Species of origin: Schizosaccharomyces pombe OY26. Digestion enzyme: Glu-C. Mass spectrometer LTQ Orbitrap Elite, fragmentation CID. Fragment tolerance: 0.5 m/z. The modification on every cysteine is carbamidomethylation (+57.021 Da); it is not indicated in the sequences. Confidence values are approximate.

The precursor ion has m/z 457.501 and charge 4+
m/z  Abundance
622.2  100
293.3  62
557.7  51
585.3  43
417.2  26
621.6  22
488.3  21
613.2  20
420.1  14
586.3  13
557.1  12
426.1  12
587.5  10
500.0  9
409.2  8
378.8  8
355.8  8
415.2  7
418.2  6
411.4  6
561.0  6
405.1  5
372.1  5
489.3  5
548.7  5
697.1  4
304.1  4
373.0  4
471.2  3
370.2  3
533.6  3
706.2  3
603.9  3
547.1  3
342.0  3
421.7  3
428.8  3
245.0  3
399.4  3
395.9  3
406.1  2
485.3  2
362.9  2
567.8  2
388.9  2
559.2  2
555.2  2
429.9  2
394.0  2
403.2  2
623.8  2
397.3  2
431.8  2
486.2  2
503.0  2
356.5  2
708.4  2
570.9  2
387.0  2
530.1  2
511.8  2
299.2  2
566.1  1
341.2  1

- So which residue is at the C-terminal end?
  Glutamate (E)

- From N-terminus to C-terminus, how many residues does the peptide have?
  The peptide has 16 residues.

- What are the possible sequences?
  1. KAGIKVIQCDEPALRE | 0.99

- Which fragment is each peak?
  304.1 (y2), 417.2 (y3), 488.3 (y4), 585.3 (y5), 293.3 (y5 2+), 370.2 (b4), 420.1 (b8 2+), 500.0 (b9 2+), 557.7 (b10 2+), 622.2 (b11 2+), 613.2 (b11-H2O 2+ or b11-NH3 2+), 418.2 (y3 iso1), 489.3 (y4 iso1), 586.3 (y5 iso1)

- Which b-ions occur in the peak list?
  b4, b8, b9, b10 and b11.